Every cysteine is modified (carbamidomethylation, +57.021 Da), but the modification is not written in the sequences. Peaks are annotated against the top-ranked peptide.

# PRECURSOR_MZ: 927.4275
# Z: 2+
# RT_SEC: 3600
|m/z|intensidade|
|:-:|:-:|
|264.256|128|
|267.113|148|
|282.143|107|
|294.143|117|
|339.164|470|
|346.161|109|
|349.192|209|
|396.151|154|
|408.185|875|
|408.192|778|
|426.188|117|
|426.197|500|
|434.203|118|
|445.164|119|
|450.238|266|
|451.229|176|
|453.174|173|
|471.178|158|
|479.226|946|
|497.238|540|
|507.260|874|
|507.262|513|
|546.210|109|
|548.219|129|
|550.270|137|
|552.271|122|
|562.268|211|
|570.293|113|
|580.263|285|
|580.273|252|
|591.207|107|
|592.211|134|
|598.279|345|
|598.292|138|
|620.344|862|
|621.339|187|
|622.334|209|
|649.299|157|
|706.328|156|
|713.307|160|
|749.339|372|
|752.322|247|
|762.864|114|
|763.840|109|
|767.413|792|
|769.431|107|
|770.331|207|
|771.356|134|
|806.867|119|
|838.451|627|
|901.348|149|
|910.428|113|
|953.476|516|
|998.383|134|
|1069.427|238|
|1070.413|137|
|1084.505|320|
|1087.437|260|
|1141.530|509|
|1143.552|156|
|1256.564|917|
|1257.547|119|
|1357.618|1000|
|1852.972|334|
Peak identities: 349.19: y3, 450.24: y4, 507.26: y5, 620.34: y6, 767.41: y7, 838.45: y8, 953.48: y9, 1084.51: y10, 1141.53: y11, 1256.56: y12, 1357.62: y13, 282.14: b3, 339.16: b4, 426.20: b5, 497.24: b6, 598.28: b7, 713.31: b8, 770.33: b9, 1087.44: b12, 562.27: y11-H2O++, 706.33: y14-NH3++, 749.34: y15-H2O++, 806.87: y17-NH3++, 408.19: b5-H2O, 479.23: b6-H2O, 580.27: b7-H2O, 752.32: b9-H2O, 998.38: b11-H2O, 1069.43: b12-H2O, 1070.41: b12-NH3
Likeliest peptide: (-17.03)-QIGGSATDGMDAFLGTMAK [0.99]
PTMs: cyclisation to pyroglutamate on the N-terminus | Monoisotopic mass: 1852.8335 Da | Precursor error: +3.7 ppm | Matched intensity: 69% | Bonds covered: 14 of 18 | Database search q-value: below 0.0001 | Source protein: Thiol-activated cytolysin (D1632_06860, A0A3M7LD21) | Residues: 314-332 | Precursor neutral mass: 1852.840 Da | Order not shown by the fragments: Q1-G3, M17-K19

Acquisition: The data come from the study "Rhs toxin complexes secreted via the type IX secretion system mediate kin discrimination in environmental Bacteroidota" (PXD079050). Sampled organism(s): Chryseobacterium nematophagum. Sample details: material: culture supernatant (secreted proteins); genotype: wild type; time: overnight culture; extract: TCA precipitation. The digest was prepared with trypsin. Instrument for these spectra: timsTOF HT.